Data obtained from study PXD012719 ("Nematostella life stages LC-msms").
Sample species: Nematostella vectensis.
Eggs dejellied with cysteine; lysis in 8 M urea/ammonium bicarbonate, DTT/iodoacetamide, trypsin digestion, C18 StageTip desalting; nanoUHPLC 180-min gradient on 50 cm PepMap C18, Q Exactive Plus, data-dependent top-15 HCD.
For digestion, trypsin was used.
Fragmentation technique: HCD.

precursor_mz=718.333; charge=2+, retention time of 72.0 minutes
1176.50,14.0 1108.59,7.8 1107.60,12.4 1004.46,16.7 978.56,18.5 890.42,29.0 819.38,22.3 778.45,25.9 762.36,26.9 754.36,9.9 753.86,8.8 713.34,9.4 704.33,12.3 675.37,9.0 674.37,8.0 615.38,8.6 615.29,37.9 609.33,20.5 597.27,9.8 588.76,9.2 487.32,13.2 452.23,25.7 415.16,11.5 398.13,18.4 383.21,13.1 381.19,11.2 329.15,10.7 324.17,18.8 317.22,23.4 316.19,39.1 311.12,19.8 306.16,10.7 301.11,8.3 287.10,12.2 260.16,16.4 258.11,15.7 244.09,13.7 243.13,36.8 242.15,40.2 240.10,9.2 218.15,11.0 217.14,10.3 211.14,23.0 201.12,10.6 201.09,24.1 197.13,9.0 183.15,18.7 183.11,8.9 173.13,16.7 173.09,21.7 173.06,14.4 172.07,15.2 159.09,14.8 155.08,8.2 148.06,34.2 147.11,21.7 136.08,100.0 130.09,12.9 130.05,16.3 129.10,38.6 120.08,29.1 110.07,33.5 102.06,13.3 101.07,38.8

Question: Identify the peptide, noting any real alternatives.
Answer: SVHGAYFGANGDQL
Match confidence: almost certain
Runners-up: none

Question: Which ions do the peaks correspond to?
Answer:
y2 260.16
b3 324.17
b4 381.19
b5 452.23
b6 615.29
b7 762.36
b8 819.38
b9 890.42
b10 1004.46
b12 1176.50
b12 2+ 588.76
y2-H2O 242.15
y2-NH3 243.13
b3-H2O 306.16
b6-H2O 597.27
internal-NGD 287.10
internal-GDQ 301.11
internal-NGDQ 415.16
immonium Q 101.07
immonium H 110.07
immonium F 120.08
immonium Y 136.08

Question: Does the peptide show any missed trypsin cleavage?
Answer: No, none.

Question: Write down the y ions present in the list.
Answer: y2.